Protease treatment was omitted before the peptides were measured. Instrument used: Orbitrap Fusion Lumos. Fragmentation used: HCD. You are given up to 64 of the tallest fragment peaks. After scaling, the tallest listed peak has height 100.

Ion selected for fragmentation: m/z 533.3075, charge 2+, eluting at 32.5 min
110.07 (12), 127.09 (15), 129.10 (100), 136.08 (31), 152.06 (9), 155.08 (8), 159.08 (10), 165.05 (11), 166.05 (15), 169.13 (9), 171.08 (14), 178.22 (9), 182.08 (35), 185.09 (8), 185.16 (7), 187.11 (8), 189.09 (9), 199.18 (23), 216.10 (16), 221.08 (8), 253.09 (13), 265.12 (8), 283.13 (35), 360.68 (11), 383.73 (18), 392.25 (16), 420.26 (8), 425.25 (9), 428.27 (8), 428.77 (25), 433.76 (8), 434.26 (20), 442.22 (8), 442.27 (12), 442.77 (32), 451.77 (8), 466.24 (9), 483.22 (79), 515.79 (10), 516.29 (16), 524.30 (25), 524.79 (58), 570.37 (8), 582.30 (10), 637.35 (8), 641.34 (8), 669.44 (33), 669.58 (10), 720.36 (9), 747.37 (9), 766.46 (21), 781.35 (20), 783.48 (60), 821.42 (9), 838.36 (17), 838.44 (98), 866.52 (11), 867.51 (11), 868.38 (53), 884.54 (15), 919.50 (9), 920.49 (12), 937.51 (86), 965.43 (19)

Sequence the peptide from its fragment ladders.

Precursor: m/z 533.3075; charge: 2+; neutral mass: 1064.600 Da.

From a start of water plus a proton (19.018), the y ions read from the C-terminal end:
y1 182.08: +163.06 = Y
y2 283.13: +101.05 = T
y? 838.44: +555.31 = a gap of unknown composition
y? 937.51: +99.07 = V
How far from the last y ion to MH+? 128.10 = K

b-ion ladder, read starting at the N-terminus, from a single proton (1.007):
b? 570.37: +569.36 = a gap of unknown composition
b? 669.44: +99.07 = V
b? 783.48: +114.04 = N
b? 884.54: +101.06 = T
The whole peptide (MH+ - H2O) lies 163.06 above the last b ion, matching Y

Given the precursor mass, the b ion at 570.37 and the y ion at 838.44 break bonds that are 342.20 apart: a gap consistent with R + W

These singly charged ions give only part of the sequence: KV<gap 342.20>VNTY.

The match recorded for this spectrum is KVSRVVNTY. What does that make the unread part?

342.20 = SRV (calculated 342.202)
Whole peptide: calculated 1064.598 Da, measured 1064.600.

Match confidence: 99%
Annotation: y1 182.08; y2 283.13; y7 838.44; y8 937.51; b5 570.37; b6 669.44; b7 783.48; b7++ 392.25; b8 884.54; b8++ 442.77; y2-H2O 265.12; y7-NH3 821.42; y8-H2O 919.50; y8-NH3 920.49; b7-NH3 766.46; b7-NH3++ 383.73; b8-H2O 866.52; b8-NH3 867.51; b8-H2O++ 433.76; b8-NH3++ 434.26; parent-H2O++ 524.30; parent-NH3++ 524.79; int. VS 187.11; int. NT 216.10; immonium Y 136.08